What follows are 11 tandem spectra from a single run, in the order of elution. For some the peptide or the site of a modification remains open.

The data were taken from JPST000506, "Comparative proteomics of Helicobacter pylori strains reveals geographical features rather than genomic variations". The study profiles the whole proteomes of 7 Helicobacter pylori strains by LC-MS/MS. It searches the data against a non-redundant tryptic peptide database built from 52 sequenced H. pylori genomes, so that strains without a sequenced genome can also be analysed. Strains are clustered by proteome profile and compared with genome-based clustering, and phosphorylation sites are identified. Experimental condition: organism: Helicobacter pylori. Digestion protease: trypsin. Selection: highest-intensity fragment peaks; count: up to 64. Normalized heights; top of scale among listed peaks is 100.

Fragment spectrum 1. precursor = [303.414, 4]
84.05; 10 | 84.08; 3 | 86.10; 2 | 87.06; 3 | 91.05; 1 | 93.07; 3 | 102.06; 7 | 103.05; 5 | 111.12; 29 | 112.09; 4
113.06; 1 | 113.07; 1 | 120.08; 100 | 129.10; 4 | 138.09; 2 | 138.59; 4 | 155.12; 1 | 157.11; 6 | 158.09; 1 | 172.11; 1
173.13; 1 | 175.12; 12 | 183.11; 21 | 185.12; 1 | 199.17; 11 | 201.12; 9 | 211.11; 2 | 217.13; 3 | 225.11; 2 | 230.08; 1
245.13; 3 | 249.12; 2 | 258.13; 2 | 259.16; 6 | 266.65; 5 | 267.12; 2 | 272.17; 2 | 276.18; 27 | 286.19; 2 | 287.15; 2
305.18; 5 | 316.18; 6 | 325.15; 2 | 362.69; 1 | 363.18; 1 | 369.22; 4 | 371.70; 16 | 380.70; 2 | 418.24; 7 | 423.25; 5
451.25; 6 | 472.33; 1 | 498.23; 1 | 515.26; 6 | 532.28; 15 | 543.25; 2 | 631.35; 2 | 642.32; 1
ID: RFFEVNDKR 99%
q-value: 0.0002
Residues whose order the peaks leave open: R1-F3, D7-K8
Fragment ions: 175.12 y1; 418.24 y3; 532.28 y4; 266.65 y4(2+); 631.35 y5; 316.18 y5(2+); 380.70 y6(2+); 451.25 b3; 157.11 y1-H2O; 158.09 y1-NH3; 286.19 y2-NH3; 515.26 y4-NH3; 258.13 y4-NH3(2+); 371.70 y6-H2O(2+); 287.15 b2-NH3; 276.18 a2; 423.25 a3; 230.08 internal ND; 84.05 Imm-E-H2O; 84.08 Imm-K-NH3; 87.06 Imm-N; 102.06 Imm-E; 112.09 Imm-R-NH3; 120.08 Imm-F

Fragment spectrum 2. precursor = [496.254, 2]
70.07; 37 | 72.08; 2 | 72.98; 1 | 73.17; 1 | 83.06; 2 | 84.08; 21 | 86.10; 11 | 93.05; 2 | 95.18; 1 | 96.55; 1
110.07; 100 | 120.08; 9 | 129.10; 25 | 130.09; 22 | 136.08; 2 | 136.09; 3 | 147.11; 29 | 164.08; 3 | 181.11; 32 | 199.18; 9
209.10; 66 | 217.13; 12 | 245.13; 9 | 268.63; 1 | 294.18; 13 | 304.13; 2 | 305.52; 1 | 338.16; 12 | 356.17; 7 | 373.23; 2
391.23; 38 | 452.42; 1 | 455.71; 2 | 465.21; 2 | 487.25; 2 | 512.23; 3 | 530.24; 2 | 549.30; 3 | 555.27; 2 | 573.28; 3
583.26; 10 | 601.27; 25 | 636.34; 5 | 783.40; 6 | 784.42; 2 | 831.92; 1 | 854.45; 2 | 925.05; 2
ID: HAFSSAPFK 99%
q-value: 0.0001
Residues whose order the peaks leave open: none
Fragment ions: 147.11 y1; 294.18 y2; 391.23 y3; 549.30 y5; 636.34 y6; 783.40 y7; 854.45 y8; 209.10 b2; 356.17 b3; 530.24 b5; 601.27 b6; 129.10 y1-H2O; 130.09 y1-NH3; 373.23 y3-H2O; 338.16 b3-H2O; 512.23 b5-H2O; 583.26 b6-H2O; 181.11 a2; 573.28 a6; 487.25 parent-H2O(2+); 217.13 internal PF-CO; 245.13 internal PF; 70.07 Imm-P; 84.08 Imm-K-NH3; 110.07 Imm-H; 120.08 Imm-F

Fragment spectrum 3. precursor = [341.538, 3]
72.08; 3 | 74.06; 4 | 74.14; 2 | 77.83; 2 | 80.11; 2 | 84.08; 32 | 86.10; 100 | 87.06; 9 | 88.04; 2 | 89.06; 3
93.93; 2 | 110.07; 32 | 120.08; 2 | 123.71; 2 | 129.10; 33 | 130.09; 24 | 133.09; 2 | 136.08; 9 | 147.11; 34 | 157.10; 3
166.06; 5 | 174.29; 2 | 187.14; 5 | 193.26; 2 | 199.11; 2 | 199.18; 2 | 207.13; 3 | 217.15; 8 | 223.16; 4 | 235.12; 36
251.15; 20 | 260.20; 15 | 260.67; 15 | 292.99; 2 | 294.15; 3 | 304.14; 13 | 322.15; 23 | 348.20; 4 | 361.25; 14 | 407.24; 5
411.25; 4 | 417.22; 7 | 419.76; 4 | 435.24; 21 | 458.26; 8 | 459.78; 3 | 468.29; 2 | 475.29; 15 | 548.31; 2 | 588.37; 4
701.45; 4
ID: SPHLINTLK 99%
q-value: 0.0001
Residues whose order the peaks leave open: none
Fragment ions: 147.11 y1; 74.06 y1(2+); 260.20 y2; 361.25 y3; 475.29 y4; 588.37 y5; 701.45 y6; 419.76 y7(2+); 468.29 y8(2+); 322.15 b3; 435.24 b4; 129.10 y1-H2O; 130.09 y1-NH3; 458.26 y4-NH3; 411.25 y7-NH3(2+); 304.14 b3-H2O; 417.22 b4-H2O; 157.10 a2; 407.24 a4; 207.13 internal PH-CO; 223.16 internal HL-CO; 235.12 internal PH; 251.15 internal HL; 348.20 internal PHL; 84.08 Imm-K-NH3; 86.10 Imm-L/I; 87.06 Imm-N; 110.07 Imm-H

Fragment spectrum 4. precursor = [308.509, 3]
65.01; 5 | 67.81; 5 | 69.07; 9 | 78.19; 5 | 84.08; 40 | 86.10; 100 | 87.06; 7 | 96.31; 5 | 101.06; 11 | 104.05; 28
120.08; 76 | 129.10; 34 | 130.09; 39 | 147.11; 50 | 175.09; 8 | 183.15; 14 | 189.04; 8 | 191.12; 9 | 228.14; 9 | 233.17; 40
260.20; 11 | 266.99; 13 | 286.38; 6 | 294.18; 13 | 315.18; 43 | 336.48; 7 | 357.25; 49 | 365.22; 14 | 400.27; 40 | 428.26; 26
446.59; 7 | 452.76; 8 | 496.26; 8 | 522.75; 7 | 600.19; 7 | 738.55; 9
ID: RASIMAFK 99%
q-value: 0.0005
Residues whose order the peaks leave open: R1-A2
Fragment ions: 147.11 y1; 294.18 y2; 365.22 y3; 496.26 y4; 228.14 b2; 315.18 b3; 428.26 b4; 129.10 y1-H2O; 130.09 y1-NH3; 400.27 a4; 84.08 Imm-K-NH3; 86.10 Imm-L/I; 104.05 Imm-M; 120.08 Imm-F

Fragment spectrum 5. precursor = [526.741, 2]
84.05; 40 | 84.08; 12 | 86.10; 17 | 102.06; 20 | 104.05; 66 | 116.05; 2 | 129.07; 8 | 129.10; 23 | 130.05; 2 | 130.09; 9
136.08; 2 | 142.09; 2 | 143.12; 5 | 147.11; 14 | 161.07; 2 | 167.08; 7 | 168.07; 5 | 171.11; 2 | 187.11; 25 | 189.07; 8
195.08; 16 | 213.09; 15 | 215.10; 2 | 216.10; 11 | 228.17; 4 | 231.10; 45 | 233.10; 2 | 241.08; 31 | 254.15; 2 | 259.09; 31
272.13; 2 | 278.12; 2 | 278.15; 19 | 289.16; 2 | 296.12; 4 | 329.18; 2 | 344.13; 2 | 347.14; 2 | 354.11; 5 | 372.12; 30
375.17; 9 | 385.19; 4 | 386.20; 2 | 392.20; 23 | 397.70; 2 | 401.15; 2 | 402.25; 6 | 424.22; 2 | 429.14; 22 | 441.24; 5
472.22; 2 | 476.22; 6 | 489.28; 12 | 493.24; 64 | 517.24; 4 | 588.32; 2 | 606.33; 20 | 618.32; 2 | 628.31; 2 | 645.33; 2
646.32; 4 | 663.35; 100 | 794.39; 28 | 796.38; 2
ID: EEMGLTNMK 99%
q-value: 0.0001
Residues whose order the peaks leave open: none
Fragment ions: 147.11 y1; 278.15 y2; 392.20 y3; 493.24 y4; 606.33 y5; 663.35 y6; 794.39 y7; 397.70 y7(2+); 259.09 b2; 129.10 y1-H2O; 130.09 y1-NH3; 375.17 y3-NH3; 476.22 y4-NH3; 588.32 y5-H2O; 645.33 y6-H2O; 646.32 y6-NH3; 241.08 b2-H2O; 372.12 b3-H2O; 429.14 b4-H2O; 102.06 a1; 231.10 a2; 143.12 internal GL-CO; 161.07 internal MG-CO; 171.11 internal GL; 189.07 internal MG; 216.10 internal TN; 329.18 internal LTN; 347.14 internal TNM; 386.20 internal GLTN; 84.05 Imm-E-H2O; 84.08 Imm-K-NH3; 86.10 Imm-L/I; 104.05 Imm-M

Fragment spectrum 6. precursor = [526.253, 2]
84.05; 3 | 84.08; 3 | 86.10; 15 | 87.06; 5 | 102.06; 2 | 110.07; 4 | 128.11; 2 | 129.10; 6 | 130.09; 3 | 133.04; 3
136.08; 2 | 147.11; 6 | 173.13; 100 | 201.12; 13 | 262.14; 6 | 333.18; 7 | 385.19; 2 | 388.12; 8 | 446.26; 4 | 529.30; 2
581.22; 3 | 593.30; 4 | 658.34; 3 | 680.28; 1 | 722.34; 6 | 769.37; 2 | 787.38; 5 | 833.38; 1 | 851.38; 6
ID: SLEEM[Oxidation]LADK 99%
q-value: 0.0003
Residues whose order the peaks leave open: S1-L2
Fragment ions: 147.11 y1; 262.14 y2; 333.18 y3; 446.26 y4; 593.30 y5; 722.34 y6; 851.38 y7; 201.12 b2; 129.10 y1-H2O; 130.09 y1-NH3; 529.30 y5-CH4SO; 658.34 y6-CH4SO; 787.38 y7-CH4SO; 833.38 y7-H2O; 173.13 a2; 84.05 Imm-E-H2O; 84.08 Imm-K-NH3; 86.10 Imm-L/I; 102.06 Imm-E

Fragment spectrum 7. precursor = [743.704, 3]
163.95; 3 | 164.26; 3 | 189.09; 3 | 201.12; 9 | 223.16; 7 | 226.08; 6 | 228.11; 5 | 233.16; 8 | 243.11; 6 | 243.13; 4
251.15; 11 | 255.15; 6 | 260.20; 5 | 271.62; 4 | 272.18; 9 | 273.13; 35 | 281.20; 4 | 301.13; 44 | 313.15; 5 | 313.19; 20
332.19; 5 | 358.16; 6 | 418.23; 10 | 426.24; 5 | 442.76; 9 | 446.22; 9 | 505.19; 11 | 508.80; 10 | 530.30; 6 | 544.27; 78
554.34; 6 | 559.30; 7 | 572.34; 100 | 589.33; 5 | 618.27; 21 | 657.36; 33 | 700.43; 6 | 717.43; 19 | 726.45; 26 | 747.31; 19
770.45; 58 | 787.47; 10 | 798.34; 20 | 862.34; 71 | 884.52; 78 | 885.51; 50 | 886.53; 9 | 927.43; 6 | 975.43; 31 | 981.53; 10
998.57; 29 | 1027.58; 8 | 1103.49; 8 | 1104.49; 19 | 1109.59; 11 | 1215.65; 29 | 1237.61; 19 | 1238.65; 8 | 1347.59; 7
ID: HYGM[Oxidation]LEDIQQNPSKPTNLK 65%; HYGM[Oxidation]LEDIQQNPSKPTNIK 35%
The I/L forms fit the peaks equally well.
Fragment ions, taking the likeliest candidate: 260.20 y2; 572.34 y5; 700.43 y6; 787.47 y7; 884.52 y8; 442.76 y8(2+); 998.57 y9; 301.13 b2; 358.16 b3; 505.19 b4; 618.27 b5; 747.31 b6; 862.34 b7; 975.43 b8; 1103.49 b9; 554.34 y5-H2O; 770.45 y7-NH3; 981.53 y9-NH3; 1109.59 y10-NH3; 273.13 a2; 243.11 internal QN; 243.13 internal LE; 313.15 internal PTN; 313.19 internal PSK; 426.24 internal PTNL

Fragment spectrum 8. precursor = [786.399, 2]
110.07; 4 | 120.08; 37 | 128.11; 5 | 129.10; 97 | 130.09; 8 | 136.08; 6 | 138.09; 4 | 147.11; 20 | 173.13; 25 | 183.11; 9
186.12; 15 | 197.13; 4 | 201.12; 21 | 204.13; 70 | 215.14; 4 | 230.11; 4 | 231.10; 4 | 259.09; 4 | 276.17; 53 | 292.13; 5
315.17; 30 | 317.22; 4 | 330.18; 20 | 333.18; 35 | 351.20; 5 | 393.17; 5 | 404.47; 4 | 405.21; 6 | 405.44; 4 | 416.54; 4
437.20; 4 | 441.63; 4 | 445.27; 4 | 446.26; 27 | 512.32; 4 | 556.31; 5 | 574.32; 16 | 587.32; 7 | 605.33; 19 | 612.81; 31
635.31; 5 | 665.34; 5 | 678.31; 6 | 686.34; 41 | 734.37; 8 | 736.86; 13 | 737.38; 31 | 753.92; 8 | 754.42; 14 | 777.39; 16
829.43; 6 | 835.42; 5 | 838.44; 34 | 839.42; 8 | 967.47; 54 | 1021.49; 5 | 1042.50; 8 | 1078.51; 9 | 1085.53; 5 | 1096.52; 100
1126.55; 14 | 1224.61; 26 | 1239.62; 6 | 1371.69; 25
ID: VTFKEETYQLEGK 99%
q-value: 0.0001
Residues whose order the peaks leave open: none
Fragment ions: 147.11 y1; 204.13 y2; 333.18 y3; 446.26 y4; 574.32 y5; 737.38 y6; 838.44 y7; 967.47 y8; 1096.52 y9; 1224.61 y10; 612.81 y10(2+); 1371.69 y11; 686.34 y11(2+); 736.86 y12(2+); 201.12 b2; 605.33 b5; 734.37 b6; 835.42 b7; 1126.55 b9; 1239.62 b10; 129.10 y1-H2O; 130.09 y1-NH3; 186.12 y2-H2O; 315.17 y3-H2O; 556.31 y5-H2O; 1078.51 y9-H2O; 183.11 b2-H2O; 330.18 b3-H2O; 587.32 b5-H2O; 173.13 a2; 777.39 parent-H2O(2+); 231.10 internal ET; 259.09 internal EE; 276.17 internal FK; 292.13 internal YQ; 405.21 internal FKE; 120.08 Imm-F; 136.08 Imm-Y

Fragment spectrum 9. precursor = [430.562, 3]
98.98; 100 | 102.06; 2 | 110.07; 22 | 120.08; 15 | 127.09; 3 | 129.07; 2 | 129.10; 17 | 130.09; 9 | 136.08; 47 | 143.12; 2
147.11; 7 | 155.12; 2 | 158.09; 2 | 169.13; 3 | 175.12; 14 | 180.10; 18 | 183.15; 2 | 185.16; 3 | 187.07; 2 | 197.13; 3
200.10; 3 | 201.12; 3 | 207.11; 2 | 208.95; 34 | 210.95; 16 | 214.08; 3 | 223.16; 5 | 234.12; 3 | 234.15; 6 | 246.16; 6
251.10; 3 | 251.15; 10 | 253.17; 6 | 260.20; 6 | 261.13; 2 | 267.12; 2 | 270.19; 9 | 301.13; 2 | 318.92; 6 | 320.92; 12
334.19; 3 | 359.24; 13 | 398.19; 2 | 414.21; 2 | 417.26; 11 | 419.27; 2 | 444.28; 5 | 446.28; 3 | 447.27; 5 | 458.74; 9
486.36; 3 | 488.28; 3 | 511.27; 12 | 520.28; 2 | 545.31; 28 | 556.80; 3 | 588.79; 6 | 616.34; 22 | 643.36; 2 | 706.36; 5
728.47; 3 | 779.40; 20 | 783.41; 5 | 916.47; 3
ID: LM[Oxidation]LHYAGELAR 99%
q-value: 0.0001
Residues whose order the peaks leave open: none
Fragment ions: 175.12 y1; 246.16 y2; 359.24 y3; 488.28 y4; 545.31 y5; 616.34 y6; 779.40 y7; 916.47 y8; 458.74 y8(2+); 588.79 y10(2+); 261.13 b2; 511.27 b4; 158.09 y1-NH3; 556.80 y10-CH4SO(2+); 197.13 b2-CH4SO; 447.27 b4-CH4SO; 398.19 internal M[Oxidation]LH; 414.21 internal LHY; 102.06 Imm-E; 110.07 Imm-H; 136.08 Imm-Y

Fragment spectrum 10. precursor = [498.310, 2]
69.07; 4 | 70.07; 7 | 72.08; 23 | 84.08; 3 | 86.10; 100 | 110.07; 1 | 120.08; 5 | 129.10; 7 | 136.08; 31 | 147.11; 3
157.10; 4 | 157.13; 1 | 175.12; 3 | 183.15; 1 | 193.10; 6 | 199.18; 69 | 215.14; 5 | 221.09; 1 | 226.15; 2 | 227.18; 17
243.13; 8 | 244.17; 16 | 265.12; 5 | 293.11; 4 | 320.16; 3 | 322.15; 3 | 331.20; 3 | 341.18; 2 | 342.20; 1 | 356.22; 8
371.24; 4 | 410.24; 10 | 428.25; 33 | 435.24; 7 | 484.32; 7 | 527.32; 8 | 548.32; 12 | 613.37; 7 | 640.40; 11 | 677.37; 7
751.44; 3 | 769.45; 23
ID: IIELVPSPK 99%
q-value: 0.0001
Residues whose order the peaks leave open: none
Fragment ions: 147.11 y1; 244.17 y2; 331.20 y3; 428.25 y4; 527.32 y5; 640.40 y6; 769.45 y7; 227.18 b2; 356.22 b3; 129.10 y1-H2O; 226.15 y2-H2O; 410.24 y4-H2O; 751.44 y7-H2O; 199.18 a2; 215.14 internal IE-CO; 243.13 internal IE; 342.20 internal ELV; 70.07 Imm-P; 72.08 Imm-V; 84.08 Imm-K-NH3; 86.10 Imm-L/I
Another precursor seems to contribute: VGYEIIM[Oxidation]R, charge 2, m/z 498.76; its peaks: 157.10 b2; 175.12 y1; 320.16 b3; 322.15 y2; 435.24 y3; 548.32 y4; 677.37 y5

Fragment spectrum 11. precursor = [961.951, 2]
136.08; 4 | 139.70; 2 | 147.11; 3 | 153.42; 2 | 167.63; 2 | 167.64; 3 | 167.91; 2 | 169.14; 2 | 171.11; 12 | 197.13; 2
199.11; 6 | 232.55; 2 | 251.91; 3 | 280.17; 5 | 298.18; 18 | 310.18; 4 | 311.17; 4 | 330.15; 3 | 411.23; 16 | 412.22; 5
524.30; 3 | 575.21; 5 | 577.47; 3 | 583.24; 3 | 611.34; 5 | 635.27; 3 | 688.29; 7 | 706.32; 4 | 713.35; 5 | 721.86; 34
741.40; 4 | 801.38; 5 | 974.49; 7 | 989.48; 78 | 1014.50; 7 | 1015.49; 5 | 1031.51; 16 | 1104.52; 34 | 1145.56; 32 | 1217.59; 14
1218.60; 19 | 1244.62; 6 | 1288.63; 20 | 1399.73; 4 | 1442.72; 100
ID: LSM[Oxidation]TDAAIDPNMTNSGLR 60%; anything else 40%
Fragment ions: 989.48 y9; 1104.52 y10; 1217.59 y11; 1288.63 y12; 635.27 b6; 706.32 b7; 330.15 b3-H2O; 688.29 b7-H2O; 801.38 b8-H2O; 1218.60 y11 13C